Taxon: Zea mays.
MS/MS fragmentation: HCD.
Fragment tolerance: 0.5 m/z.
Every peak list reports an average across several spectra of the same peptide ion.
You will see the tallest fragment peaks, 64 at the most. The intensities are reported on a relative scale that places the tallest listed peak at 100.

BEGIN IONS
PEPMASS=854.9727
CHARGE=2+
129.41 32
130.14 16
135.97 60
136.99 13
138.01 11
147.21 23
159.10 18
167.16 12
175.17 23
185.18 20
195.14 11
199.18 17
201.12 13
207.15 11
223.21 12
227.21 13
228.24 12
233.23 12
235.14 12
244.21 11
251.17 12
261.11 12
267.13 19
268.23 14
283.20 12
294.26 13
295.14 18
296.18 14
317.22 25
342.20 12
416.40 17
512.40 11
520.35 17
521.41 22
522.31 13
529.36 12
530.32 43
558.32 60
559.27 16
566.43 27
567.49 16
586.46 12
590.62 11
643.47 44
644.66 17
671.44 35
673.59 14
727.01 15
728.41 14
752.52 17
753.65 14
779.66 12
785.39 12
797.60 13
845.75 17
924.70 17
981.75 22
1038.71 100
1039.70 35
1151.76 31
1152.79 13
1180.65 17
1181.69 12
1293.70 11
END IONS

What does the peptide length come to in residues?
Peptide length = 18 residues.

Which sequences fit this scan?
DTFGHIGGPALGGLVGLK (0.99)

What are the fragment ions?
1038.71 y12; 558.32 b5; 643.47 y7; 530.32 a5; 1039.70 y12 13C; 671.44 b6; 1151.76 y13; 317.22 y3; 147.21 y1; 981.75 y11; 416.40 y4; 199.18 b2-H2O; 644.66 y7 13C; 924.70 y10; 1180.65 b13; 130.14 y1-NH3; 559.27 b5 13C; 728.41 b7; 673.59 y15 2+; 1152.79 y13 13C; 797.60 y17 2+; 586.46 y6; 785.39 b8; 1181.69 b13 13C; 529.36 y5; 1293.70 b14; 512.40 y5-NH3